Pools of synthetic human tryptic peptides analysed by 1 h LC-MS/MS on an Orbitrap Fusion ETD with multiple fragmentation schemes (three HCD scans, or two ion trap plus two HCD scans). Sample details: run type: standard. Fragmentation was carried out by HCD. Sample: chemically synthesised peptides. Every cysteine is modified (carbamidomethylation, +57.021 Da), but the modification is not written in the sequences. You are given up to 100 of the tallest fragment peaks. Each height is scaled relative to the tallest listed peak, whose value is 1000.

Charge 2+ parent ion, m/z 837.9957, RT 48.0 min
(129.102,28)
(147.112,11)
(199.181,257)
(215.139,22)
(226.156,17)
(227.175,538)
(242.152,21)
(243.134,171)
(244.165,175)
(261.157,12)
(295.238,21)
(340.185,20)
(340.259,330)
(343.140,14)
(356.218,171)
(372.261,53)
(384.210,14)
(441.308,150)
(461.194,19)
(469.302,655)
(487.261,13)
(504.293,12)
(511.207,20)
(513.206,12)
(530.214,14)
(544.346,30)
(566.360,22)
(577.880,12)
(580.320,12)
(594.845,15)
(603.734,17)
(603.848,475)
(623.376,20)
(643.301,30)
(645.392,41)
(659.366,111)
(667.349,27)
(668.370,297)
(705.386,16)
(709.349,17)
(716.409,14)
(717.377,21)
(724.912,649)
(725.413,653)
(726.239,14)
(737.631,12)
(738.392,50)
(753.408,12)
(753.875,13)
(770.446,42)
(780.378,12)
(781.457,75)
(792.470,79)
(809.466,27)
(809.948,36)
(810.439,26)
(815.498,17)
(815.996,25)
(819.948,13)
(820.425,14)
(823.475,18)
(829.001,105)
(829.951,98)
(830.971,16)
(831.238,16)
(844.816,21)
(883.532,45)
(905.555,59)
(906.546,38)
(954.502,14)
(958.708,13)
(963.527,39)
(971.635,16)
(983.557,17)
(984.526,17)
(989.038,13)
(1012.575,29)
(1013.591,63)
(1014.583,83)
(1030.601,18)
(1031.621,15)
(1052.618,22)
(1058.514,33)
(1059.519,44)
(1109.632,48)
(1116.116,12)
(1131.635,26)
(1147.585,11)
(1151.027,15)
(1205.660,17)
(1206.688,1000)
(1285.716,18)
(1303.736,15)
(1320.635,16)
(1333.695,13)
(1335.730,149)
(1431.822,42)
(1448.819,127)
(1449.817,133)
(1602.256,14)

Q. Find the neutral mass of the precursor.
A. 1673.977 Da, the result of (m/z minus 1.00728) times 2.

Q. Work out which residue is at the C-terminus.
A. Lysine, K.

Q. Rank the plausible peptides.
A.
1. IIIEPGFLFTTAKPK: almost certain

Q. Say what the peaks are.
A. 147.112 (y1+) | 244.165 (y2+) | 372.261 (y3+) | 544.346 (y5+) | 645.392 (y6+) | 792.470 (y7+) | 905.555 (y8+) | 1052.618 (y9+) | 1109.632 (y10+) | 1206.688 (y11+) | 603.848 (y11++) | 1335.730 (y12+) | 668.370 (y12++) | 1448.819 (y13+) | 724.912 (y13++) | 781.457 (y14++) | 227.175 (b2+) | 340.259 (b3+) | 469.302 (b4+) | 566.360 (b5+) | 623.376 (b6+) | 770.446 (b7+) | 883.532 (b8+) | 1030.601 (b9+) | 1131.635 (b10+) | 1303.736 (b12+) | 1431.822 (b13+) | 716.409 (b13++) | 129.102 (y1-H2O+) | 226.156 (y2-H2O+) | 594.845 (y11-H2O++) | 659.366 (y12-H2O++) | 1012.575 (b9-H2O+) | 1285.716 (b12-H2O+) | 199.181 (a2+) | 441.308 (a4+) | 829.001 (precursor-H2O++) | 215.139 (internal IE-CO) | 243.134 (internal IE) | 340.185 (internal IEP) | 356.218 (internal IIE) | 725.413 (y13++ isotope) | 1449.817 (y13+ isotope)

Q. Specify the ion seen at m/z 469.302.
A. The peak at m/z 469.302 belongs to b4+, i.e. the first 4 residues (IIIE), charge 1+.